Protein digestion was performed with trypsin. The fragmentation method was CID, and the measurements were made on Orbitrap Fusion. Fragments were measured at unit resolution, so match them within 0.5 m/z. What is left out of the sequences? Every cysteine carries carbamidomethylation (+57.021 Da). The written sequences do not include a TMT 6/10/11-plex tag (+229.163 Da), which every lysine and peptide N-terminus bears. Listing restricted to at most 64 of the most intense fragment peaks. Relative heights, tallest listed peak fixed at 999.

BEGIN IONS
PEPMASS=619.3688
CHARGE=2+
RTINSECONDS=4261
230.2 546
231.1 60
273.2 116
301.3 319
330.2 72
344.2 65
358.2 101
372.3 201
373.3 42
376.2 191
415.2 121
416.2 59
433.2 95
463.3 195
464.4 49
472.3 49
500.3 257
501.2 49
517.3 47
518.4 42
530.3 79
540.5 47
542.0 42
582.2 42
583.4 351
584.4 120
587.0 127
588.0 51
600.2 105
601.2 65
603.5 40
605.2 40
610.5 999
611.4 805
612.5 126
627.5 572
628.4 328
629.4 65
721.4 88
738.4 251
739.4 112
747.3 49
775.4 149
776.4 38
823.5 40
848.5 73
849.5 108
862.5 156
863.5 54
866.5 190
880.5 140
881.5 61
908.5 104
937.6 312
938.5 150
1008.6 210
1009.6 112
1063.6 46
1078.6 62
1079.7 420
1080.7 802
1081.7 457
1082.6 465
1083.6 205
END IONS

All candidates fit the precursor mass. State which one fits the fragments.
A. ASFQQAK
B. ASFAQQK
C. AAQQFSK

Option: C; peptide: AAQQFSK. Counting the matched b and y ions gives 4 for A, 4 for B and 12 for C.

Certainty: almost certain, 99%
Interpreted peaks: a1 at 273.2, b1 at 301.3, a2 at 344.2, y1-H2O at 358.2, b2 at 372.3, b2 iso1 at 373.3, y1 at 376.2, y2 at 463.3, y2 iso1 at 464.4, a3 at 472.3, b3 at 500.3, b3 iso1 at 501.2, precursor-H2O++ at 610.5, y4-NH3 at 721.4, y4 at 738.4, y4 iso1 at 739.4, b5 at 775.4, b5 iso1 at 776.4, y5-H2O at 848.5, y5-NH3 at 849.5, b6 at 862.5, b6 iso1 at 863.5, y5 at 866.5, y6 at 937.6, y6 iso1 at 938.5